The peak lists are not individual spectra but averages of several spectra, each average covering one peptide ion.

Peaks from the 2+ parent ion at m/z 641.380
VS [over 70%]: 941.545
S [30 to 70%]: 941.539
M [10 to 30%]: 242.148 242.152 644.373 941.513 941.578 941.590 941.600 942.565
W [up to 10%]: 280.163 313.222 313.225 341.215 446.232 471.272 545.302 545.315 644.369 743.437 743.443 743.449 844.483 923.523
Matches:
  LGAVPTVVVSSPR, probability 0.99
Formula: C57H100N16O17
Protein match: indole-2-monooxygenase (CYP71C4, Q43257)
Position in protein: 108-120
Order taken from the database: L1-A3, S10-R13
Peak assignments:
446.232: y4
545.302: y5 +V
644.373: y6 +V
743.443: y7 +V
844.483: y8 +T
941.539: y9 +P
471.272: y9 2+
242.152: b3 +LGA
341.215: b4 +V
313.222: a4

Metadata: Origin (species): Zea mays. MS/MS fragmentation: CID.